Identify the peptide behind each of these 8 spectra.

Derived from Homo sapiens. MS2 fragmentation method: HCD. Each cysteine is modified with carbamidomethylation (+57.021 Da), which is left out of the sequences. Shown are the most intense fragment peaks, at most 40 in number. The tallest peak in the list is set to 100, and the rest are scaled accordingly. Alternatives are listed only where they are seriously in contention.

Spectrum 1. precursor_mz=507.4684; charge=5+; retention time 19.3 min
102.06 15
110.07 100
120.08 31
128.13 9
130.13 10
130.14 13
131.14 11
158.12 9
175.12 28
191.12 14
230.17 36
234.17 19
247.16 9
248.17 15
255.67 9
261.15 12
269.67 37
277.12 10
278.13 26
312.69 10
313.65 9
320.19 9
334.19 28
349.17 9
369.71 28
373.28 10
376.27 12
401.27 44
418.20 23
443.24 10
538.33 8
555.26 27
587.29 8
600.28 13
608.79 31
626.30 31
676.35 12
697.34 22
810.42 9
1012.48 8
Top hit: [Carbamyl]-VRALLRRHEAFESDLAAHQDR
Reliability: 90%
Runners-up: nothing close
Molecular formula: C107H173N39O33
Matched intensity: 45%
Backbone bonds with an ion: 7 of 20
Fragment assignments: 175.12 y1, 418.20 y3, 555.26 y4, 278.13 y4(2+), 626.30 y5, 313.65 y5(2+), 697.34 y6, 349.17 y6(2+), 810.42 y7, 1012.48 y9, 277.12 int. FE, 102.06 immonium E, 110.07 immonium H, 120.08 immonium F

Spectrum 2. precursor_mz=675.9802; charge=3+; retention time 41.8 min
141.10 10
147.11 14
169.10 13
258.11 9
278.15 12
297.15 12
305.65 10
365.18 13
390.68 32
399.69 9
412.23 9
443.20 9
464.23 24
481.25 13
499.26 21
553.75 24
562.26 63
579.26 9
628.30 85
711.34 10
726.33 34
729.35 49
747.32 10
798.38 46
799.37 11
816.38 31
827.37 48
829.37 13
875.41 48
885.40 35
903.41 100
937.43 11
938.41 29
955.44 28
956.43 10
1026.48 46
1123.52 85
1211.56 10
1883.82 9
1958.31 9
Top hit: RSPASETSSPAQTFDWMK
Reliability: 99%
Runners-up: nothing close
Molecular formula: C87H132N24O30S
Matched intensity: 89%
Backbone bonds with an ion: 14 of 17
Fragment assignments: 147.11 y1, 278.15 y2, 464.23 y3, 579.26 y4, 726.33 y5, 827.37 y6, 955.44 y7, 1026.48 y8, 1123.52 y9, 562.26 y9(2+), 412.23 b4, 499.26 b5, 628.30 b6, 729.35 b7, 365.18 b7(2+), 816.38 b8, 903.41 b9, 937.43 y7-H2O, 938.41 y7-NH3, 553.75 y9-NH3(2+), 481.25 b5-H2O, 305.65 b6-H2O(2+), 711.34 b7-H2O, 798.38 b8-H2O, 399.69 b8-H2O(2+), 885.40 b9-H2O, 443.20 b9-H2O(2+), 875.41 a9, 141.10 int. PA-CO, 169.10 int. PA, 297.15 int. PAQ

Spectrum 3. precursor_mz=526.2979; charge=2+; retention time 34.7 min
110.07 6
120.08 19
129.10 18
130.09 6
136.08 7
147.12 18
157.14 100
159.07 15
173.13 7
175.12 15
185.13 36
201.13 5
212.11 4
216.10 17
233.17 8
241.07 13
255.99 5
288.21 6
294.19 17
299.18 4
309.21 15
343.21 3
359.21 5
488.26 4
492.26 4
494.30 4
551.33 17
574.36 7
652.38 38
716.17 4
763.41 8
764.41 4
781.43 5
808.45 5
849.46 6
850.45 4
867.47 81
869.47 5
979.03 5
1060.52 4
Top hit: ALSQTGSLFK
Reliability: 99%
Runners-up: nothing close
Molecular formula: C47H78N12O15
Matched intensity: 73%
Backbone bonds with an ion: 6 of 9
Fragment assignments: 147.12 y1, 294.19 y2, 494.30 y4, 551.33 y5, 652.38 y6, 867.47 y8, 185.13 b2, 129.10 y1-H2O, 130.09 y1-NH3, 763.41 y7-NH3, 849.46 y8-H2O, 850.45 y8-NH3, 157.14 a2, 173.13 int. LS-CO, 201.13 int. LS, 216.10 int. SQ, 120.08 immonium F

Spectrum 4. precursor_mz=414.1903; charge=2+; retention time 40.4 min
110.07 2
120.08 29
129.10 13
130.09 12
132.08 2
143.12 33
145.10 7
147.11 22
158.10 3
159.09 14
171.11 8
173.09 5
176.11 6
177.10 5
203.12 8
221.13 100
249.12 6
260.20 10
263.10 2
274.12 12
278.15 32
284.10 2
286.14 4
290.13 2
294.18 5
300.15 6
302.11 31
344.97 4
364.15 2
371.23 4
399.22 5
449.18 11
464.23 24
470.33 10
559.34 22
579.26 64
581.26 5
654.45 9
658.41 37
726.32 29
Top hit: TFDWMK
Reliability: 98%
Runners-up: nothing close
Molecular formula: C39H54N8O10S
Matched intensity: 67%
Backbone bonds with an ion: 5 of 5
Fragment assignments: 147.11 y1, 278.15 y2, 464.23 y3, 579.26 y4, 290.13 y4(2+), 726.32 y5, 249.12 b2, 364.15 b3, 129.10 y1-H2O, 130.09 y1-NH3, 221.13 a2, 263.10 int. FD, 274.12 int. DW-CO, 302.11 int. DW, 449.18 int. FDW, 120.08 immonium F, 159.09 immonium W

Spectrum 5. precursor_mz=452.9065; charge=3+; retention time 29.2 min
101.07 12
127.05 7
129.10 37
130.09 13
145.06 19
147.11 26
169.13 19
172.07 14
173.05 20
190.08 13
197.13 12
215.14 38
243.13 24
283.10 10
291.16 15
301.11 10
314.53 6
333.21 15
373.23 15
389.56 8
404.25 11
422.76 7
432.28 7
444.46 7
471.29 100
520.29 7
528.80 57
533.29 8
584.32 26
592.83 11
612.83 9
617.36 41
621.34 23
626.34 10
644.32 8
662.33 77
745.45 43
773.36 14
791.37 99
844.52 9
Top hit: N[Deamidated]GQDPVKGQVSVK
Reliability: 98%
Runners-up: nothing close
Molecular formula: C57H97N17O21
Matched intensity: 60%
Backbone bonds with an ion: 10 of 12
Fragment assignments: 147.11 y1, 333.21 y3, 432.28 y4, 617.36 y6, 745.45 y7, 373.23 y7(2+), 844.52 y8, 422.76 y8(2+), 471.29 y9(2+), 528.80 y10(2+), 592.83 y11(2+), 621.34 y12(2+), 173.05 b2, 301.11 b3, 129.10 y1-H2O, 130.09 y1-NH3, 520.29 y10-NH3(2+), 584.32 y11-NH3(2+), 612.83 y12-NH3(2+), 283.10 b3-H2O, 145.06 a2, 169.13 int. PV-CO, 197.13 int. PV, 101.07 immonium Q

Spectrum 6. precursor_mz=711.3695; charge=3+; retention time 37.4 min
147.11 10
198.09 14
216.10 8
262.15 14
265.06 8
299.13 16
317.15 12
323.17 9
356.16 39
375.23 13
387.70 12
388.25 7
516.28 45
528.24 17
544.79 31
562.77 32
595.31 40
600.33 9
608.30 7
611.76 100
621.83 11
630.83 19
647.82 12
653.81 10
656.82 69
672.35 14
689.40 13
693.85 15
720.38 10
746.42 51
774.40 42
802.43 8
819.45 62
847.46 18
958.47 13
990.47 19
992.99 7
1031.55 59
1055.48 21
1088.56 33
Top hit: VMVQ[Deamidated]PSKTATGPSTGGGTVISR
Reliability: 85%
Runners-up: VMVQPSKTATGPSTGGGTVISR as its M+1 isotope (confidence 5%)
Molecular formula: C89H154N26O32S
Matched intensity: 42%
Backbone bonds with an ion: 9 of 21
Fragment assignments (top candidate): 262.15 y2, 375.23 y3, 689.40 y7, 746.42 y8, 847.46 y9, 1031.55 y11, 516.28 y11(2+), 1088.56 y12, 544.79 y12(2+), 595.31 y13(2+), 630.83 y14(2+), 693.85 b14(2+), 621.83 y14-H2O(2+), 672.35 y15-H2O(2+), 198.09 int. TGG-H2O, 216.10 int. TGG

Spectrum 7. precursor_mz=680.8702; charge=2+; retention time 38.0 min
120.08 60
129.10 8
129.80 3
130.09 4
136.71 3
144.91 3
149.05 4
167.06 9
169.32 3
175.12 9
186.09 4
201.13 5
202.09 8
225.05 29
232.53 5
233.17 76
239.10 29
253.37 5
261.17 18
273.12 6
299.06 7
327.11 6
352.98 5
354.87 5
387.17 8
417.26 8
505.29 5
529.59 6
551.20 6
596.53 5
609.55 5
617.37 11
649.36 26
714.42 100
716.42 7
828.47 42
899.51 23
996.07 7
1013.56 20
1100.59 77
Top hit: FLSNANPSLLER
Reliability: 90%
Runners-up: nothing close
Molecular formula: C60H97N17O19
Matched intensity: 71%
Backbone bonds with an ion: 8 of 11
Fragment assignments: 175.12 y1, 417.26 y3, 617.37 y5, 714.42 y6, 828.47 y7, 899.51 y8, 1013.56 y9, 1100.59 y10, 261.17 b2, 233.17 a2, 186.09 int. NA, 201.13 int. LS, 202.09 int. SN, 273.12 int. SNA, 387.17 int. SNAN, 120.08 immonium F

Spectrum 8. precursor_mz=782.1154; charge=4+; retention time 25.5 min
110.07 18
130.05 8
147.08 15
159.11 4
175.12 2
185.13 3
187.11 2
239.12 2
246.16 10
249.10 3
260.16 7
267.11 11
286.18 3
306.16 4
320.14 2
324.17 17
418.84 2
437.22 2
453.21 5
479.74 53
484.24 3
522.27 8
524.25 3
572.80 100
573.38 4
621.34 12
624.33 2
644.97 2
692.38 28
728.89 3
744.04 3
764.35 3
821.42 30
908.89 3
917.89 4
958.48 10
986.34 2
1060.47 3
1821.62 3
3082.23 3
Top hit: [Acetyl]-LDEMMDLSDLPTSLFACSVHEAVFEAR
Reliability: 90%
Runners-up: nothing close
Molecular formula: C135H209N33O46S3
Matched intensity: 80%
Backbone bonds with an ion: 8 of 26
Fragment assignments: 175.12 y1, 246.16 y2, 522.27 y4, 621.34 y5, 692.38 y6, 821.42 y7, 958.48 y8, 479.74 y8(2+), 572.80 y10(2+), 159.11 int. SV-CO, 187.11 int. SV, 239.12 int. HE-CO, 249.10 int. HE-H2O, 267.11 int. HE, 306.16 int. SVH-H2O, 324.17 int. SVH, 437.22 int. VHEA, 453.21 int. SVHE, 110.07 immonium H